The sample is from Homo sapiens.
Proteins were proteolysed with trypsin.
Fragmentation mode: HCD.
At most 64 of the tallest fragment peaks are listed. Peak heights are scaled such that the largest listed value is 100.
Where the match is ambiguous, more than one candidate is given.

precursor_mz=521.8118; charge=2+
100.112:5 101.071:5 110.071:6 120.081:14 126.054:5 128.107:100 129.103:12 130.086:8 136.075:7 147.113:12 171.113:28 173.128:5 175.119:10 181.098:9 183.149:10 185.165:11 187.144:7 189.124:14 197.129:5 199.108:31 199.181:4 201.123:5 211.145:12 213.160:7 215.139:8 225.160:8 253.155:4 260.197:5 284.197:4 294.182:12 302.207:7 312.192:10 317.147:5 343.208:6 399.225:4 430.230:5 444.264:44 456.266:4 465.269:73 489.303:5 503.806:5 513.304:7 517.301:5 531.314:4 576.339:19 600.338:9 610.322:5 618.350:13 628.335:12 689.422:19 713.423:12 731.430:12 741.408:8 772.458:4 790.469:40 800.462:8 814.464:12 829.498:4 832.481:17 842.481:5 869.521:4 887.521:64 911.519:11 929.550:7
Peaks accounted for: y1+ 147.113, y2+ 260.197, y4+ 489.303, y5+ 576.339, y6+ 689.422, y7+ 790.469, y8+ 887.521, y8++ 444.264, b2+ 253.155, y1-H2O+ 129.103, y1-NH3+ 130.086, y7-H2O+ 772.458, a1+ 128.107, a2+ 225.160, internal-PT-CO 171.113, internal-IS-CO 173.128, internal-PT-H2O 181.098, internal-TI-CO 187.144, internal-TI-H2O 197.129, internal-PT 199.108, internal-IS 201.123, internal-TI 215.139, internal-PTI-H2O 294.182, internal-PTI 312.192, internal-STQ 317.147, internal-PTIS 399.225, internal-ISTQ 430.230, internal-PTISTQ 628.335, Imm-Q 101.071
Likeliest peptide: [+42.0106]-IPTISTQLK
Estimated probability: 99%
Other contenders: none
Chemical formula: C47H83N11O15 | Precursor error: +2.0 ppm | Source protein: Vinculin (VCL, P18206) | Position in protein: 1056-1064 | Organism: Homo sapiens | Stretches of unproven order: T6-Q7